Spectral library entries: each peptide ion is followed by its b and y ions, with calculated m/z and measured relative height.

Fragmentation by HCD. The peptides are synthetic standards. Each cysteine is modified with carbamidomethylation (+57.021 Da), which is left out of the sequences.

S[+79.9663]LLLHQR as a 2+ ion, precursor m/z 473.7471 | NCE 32
175.12	19	y1
277.16	12	y4^2
281.09	8	b2
303.18	27	y2
333.71	19	y5^2
390.25	4	y6^2
394.17	10	b3
440.24	66	y3
553.32	100	y4
666.40	40	y5
779.49	4	y6

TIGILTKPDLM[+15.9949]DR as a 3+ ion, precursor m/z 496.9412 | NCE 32
175.12	11	y1
215.14	38	b2
272.16	17	b3
381.68	7	y6^2
385.24	20	b4
445.72	17	y7^2
496.25	10	y8^2
550.27	14	y4
552.79	23	y9^2
609.33	5	y10^2
637.84	65	y11^2
665.29	4	y5
694.38	2	y12^2
762.35	100	y6
890.44	12	y7
991.49	15	y8
1104.57	4	y9

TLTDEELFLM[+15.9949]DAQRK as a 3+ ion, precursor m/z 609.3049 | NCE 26
215.14	16	b2
216.14	1	y3^2
316.19	1	b3
502.31	2	y4
512.77	2	y8^2
560.26	2	b5
569.31	3	y9^2
617.34	2	y5
633.83	3	y10^2
698.35	7	y11^2
755.86	14	y12^2
764.37	2	y6
806.39	100	y13^2
862.93	4	y14^2
877.46	3	y7
1024.52	3	y8

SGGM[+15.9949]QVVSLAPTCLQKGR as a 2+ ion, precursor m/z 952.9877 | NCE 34
175.12	4	y1
202.08	12	b3
232.14	9	y2
349.12	18	b4
360.24	8	y3
477.18	17	b5
488.29	6	y4
576.24	16	b6
675.31	5	b7
761.41	4	y6
762.35	3	b8
862.46	5	y7
959.51	100	y8
1030.55	73	y9
1143.63	30	y10
1230.66	94	y11
1329.73	90	y12
1428.80	20	y13
1556.86	6	y14

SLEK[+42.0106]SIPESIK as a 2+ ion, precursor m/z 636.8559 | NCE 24
147.11	5	y1
201.12	24	b2
260.20	3	y2
330.17	10	b3
347.23	5	y3
472.28	11	y8^2
476.27	2	y4
500.27	21	b4
536.80	47	y9^2
573.32	100	y5
587.30	8	b5
593.34	6	y10^2
686.41	18	y6
700.39	6	b6
773.44	64	y7
943.55	31	y8
1072.59	27	y9

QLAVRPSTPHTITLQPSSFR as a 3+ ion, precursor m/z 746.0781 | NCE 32
175.12	17	y1
242.15	20	b2
313.19	7	b3
475.77	7	b9^2
544.30	37	b10^2
593.30	93	y5
594.83	63	b11^2
651.37	7	b12^2
692.37	17	y12^2
701.89	20	b13^2
721.36	47	y6
758.44	7	b14^2
822.47	7	b15^2
834.45	53	y7
853.49	47	b8
935.49	100	y8
962.52	13	y17^2
998.04	27	y18^2
1048.58	50	y9
1087.60	13	b10
1149.63	57	y10
1286.69	10	y11

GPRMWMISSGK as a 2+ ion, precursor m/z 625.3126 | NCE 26
204.13	67	y2
291.17	67	y3
378.20	67	y4
759.34	33	b6
872.43	100	b7
959.46	33	b8
1046.49	33	b9
1103.51	33	b10

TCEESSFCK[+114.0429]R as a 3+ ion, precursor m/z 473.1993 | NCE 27
175.12	11	y1
262.09	33	b2
289.15	9	y3^2
362.68	23	y4^2
391.13	11	b3
406.20	8	y5^2
417.26	28	y2
449.71	10	y6^2
514.23	4	y7^2
520.17	16	b4
577.29	100	y3
578.76	15	y8^2
607.20	6	b5
622.24	2	b9^2
658.77	19	y9^2
694.23	8	b6
724.36	35	y4
811.39	14	y5
898.42	17	y6
1027.46	5	y7

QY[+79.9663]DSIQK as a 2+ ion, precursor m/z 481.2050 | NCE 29
147.11	100	y1
275.17	63	y2
372.10	7	b2
388.26	21	y3
475.29	33	y4
487.12	7	b3
574.15	9	b4
687.24	18	b5
833.34	24	y6

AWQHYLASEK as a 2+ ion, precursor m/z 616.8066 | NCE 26
147.11	24	y1
258.12	63	b2
363.19	19	y3
386.18	18	b3
424.22	6	y7^2
434.22	22	y4
479.23	46	b8^2
488.25	39	y8^2
523.24	15	b4
547.31	18	y5
581.29	32	y9^2
686.30	13	b5
710.37	47	y6
799.39	17	b6
847.43	100	y7
870.43	11	b7
957.46	12	b8
975.49	57	y8
1086.50	8	b9

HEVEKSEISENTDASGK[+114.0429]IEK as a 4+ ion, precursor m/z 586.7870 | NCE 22
147.11	16	y1
267.11	6	b2
276.16	9	y2
344.70	7	y5^2
388.22	21	y6^2
389.24	7	y3
420.20	7	b7^2
423.74	33	y7^2
461.88	9	b12^3
476.74	16	b8^2
481.25	12	y8^2
500.23	16	b13^3
523.91	11	b14^3
552.92	13	b15^3
584.78	12	b10^2
641.80	27	b11^2
652.64	8	b17^3
688.40	27	y5
692.32	19	b12^2
733.35	12	b19^3
749.84	100	b13^2
775.43	65	y6
785.35	23	b14^2
828.87	8	b15^2
846.47	38	y7
961.49	14	y8

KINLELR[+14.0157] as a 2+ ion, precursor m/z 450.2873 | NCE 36
189.13	29	y1
242.19	5	b2
302.22	41	y2
356.23	2	b3
431.26	11	y3
544.35	17	y4
658.39	100	y5
771.47	55	y6

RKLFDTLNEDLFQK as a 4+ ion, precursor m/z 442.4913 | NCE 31
147.11	43	y1
211.62	3	y3^2
268.17	7	y4^2
275.17	34	y2
330.70	7	b5^2
381.22	33	b6^2
398.29	7	b3
422.24	100	y3
437.76	27	b7^2
494.78	26	b8^2
535.32	50	y4
545.36	12	b4
559.30	9	b9^2
616.82	35	b10^2
650.35	32	y5
660.38	26	b5
761.43	13	b6
779.39	8	y6
874.51	11	b7

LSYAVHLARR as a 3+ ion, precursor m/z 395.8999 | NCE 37
175.12	100	y1
201.12	20	b2
258.17	3	y4^2
326.70	51	y5^2
331.22	2	y2
376.24	26	y6^2
402.26	13	y3
411.76	42	y7^2
493.29	41	y8^2
515.34	21	y4
536.80	52	y9^2
652.40	19	y5
671.35	4	b6
751.47	5	y6
822.51	4	y7